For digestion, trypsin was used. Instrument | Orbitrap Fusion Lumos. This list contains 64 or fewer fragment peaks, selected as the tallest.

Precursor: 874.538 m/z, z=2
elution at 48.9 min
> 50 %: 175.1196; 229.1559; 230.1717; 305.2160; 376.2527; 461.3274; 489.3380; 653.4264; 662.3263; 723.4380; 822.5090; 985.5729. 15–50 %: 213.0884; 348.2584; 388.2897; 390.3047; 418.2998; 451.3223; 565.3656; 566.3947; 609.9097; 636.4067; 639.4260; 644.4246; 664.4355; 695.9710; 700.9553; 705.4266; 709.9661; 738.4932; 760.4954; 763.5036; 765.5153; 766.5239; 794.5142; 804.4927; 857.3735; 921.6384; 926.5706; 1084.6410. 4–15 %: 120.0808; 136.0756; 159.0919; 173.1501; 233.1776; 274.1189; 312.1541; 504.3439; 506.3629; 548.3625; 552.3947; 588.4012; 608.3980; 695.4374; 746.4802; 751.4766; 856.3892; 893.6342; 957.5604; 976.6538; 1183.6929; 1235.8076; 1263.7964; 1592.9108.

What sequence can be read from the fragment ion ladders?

In neutral form, the 2+ precursor at m/z 874.538 has a mass of 1747.061 Da.

Stepping through the y ions from the C-terminus, beginning from water plus a proton (19.018):
y1 451.3223: +432.3045 = K(+304.21)
y2 565.3656: +114.0433 = N
y3 664.4355: +99.0699 = V
y4 763.5036: +99.0681 = V
y5 926.5706: +163.0670 = Y
MH+ exceeds the last y ion by 821.50, corresponding to a gap, left open

b series, reading in from the N-terminus, initial value a proton (1.007):
b1 376.2527: +375.2454 = A with the terminal +304.21
b2 489.3380: +113.0853 = L/I
b3 636.4067: +147.0687 = F
b4 723.4380: +87.0313 = S
b5 822.5090: +99.0710 = V
b6 985.5729: +163.0639 = Y
b7 1084.6410: +99.0681 = V
Going from the last b ion to the whole peptide (MH+ minus water): 645.42 = a gap, left open

The spectrum is assigned to (tmtpro)-AIFSVYVVNK(tmtpro), calculated mass 1747.053 Da. Note that the steps do not separate L from I.

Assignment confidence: confident
Ions assigned:
immonium F: 120.0808
immonium Y: 136.0756
cleaved tag: 305.2160
a1: 348.2584
b1: 376.2527
y1: 451.3223
b2: 489.3380
y2: 565.3656
b3: 636.4067
y3: 664.4355
b4-H2O: 705.4266
b4: 723.4380
y4-NH3: 746.4802
y4: 763.5036
a5: 794.5142
b5-H2O: 804.4927
b5: 822.5090
y5: 926.5706
b6: 985.5729
b7: 1084.6410